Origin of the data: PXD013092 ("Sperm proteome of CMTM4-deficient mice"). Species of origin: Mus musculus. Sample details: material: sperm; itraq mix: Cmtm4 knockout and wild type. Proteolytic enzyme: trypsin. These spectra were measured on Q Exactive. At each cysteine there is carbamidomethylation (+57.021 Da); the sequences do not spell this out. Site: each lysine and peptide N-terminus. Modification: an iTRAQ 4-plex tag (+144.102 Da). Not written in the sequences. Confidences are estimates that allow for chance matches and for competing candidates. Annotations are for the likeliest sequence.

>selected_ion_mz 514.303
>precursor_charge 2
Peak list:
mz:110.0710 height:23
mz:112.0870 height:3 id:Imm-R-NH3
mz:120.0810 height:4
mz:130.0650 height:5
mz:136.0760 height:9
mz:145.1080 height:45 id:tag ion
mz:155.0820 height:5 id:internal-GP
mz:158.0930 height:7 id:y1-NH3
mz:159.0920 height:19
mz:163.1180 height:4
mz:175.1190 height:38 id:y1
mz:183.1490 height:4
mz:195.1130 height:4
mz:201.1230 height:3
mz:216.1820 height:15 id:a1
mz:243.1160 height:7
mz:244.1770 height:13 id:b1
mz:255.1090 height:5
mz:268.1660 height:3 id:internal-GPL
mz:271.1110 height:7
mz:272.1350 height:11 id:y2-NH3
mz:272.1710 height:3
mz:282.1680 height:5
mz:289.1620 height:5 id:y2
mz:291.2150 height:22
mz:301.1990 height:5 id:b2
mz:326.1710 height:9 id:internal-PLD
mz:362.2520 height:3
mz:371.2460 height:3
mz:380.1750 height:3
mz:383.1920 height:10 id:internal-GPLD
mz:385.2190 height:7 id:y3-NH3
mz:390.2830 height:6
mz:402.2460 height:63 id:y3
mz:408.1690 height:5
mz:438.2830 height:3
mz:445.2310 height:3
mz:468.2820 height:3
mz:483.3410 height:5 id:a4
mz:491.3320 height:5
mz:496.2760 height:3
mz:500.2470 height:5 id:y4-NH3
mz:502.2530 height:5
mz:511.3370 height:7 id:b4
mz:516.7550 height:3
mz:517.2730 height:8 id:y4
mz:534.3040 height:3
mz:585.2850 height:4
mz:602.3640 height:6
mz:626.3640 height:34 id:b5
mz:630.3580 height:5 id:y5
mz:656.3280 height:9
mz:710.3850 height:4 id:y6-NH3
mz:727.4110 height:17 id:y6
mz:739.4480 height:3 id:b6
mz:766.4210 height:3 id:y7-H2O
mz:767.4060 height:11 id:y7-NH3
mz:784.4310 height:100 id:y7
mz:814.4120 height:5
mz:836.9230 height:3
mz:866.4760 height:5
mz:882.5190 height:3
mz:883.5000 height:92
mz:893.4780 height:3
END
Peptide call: VGPLDLNR - 0.99
Molecular formula: C42[13C]3H78N13[15N]O13 | Intensity explained: 59% | Cleavages seen: 7 of 7 | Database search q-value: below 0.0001 | From protein: Epididymis-specific alpha-mannosidase (Man2b2, O54782) | Measured neutral mass: 1026.591 Da